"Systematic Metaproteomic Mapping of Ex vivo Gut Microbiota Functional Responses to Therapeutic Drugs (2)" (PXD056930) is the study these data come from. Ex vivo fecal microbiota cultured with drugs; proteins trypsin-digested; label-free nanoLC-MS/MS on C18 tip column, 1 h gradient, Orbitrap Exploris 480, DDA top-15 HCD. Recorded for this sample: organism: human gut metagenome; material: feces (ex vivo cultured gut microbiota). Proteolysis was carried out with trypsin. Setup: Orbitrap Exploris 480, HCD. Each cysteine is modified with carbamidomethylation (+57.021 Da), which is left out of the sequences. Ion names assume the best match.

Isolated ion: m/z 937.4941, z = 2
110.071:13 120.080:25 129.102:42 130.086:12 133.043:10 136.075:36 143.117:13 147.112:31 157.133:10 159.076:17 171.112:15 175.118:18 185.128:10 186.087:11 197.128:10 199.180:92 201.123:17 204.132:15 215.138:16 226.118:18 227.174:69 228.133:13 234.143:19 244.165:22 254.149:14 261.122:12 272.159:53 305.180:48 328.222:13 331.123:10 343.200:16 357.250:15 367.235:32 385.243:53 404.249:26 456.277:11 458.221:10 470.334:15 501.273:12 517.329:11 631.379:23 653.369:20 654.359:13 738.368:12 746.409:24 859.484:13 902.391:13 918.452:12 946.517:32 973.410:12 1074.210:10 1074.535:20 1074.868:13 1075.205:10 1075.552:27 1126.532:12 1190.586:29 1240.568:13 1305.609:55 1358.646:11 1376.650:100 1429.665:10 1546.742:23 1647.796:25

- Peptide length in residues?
  Its length is 18 residues.

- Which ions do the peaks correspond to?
  147.112: y1; 234.143: y2; 305.180: y3; 404.249: y4; 517.329: y5; 631.379: y6; 859.484: y8; 946.517: y9; 1075.552: y10; 1190.586: y11; 1305.609: y12; 1376.650: y13; 1546.742: y15; 1647.796: y16; 227.174: b2; 328.222: b3; 385.243: b4; 129.102: y1-H2O; 130.086: y1-NH3; 1358.646: y13-H2O; 367.235: b4-H2O; 199.180: a2; 357.250: a4; 143.117: internal GI-CO; 157.133: internal IA-CO; 159.076: internal TG; 171.112: internal GI; 185.128: internal IA; 197.128: internal IT-H2O; 201.123: internal SL; 215.138: internal IT; 228.133: internal NL; 254.149: internal ITG-H2O; 272.159: internal ITG

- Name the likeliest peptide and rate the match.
  IITGIADDESLDNLVASK (confidence 0.99)

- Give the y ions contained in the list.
  y1, y2, y3, y4, y5, y6, y8, y9, y10, y11, y12, y13, y15 and y16.

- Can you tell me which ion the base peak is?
  What appears at m/z 1376.650 is y13, namely the last 13 residues (ADDESLDNLVASK), charge 1+.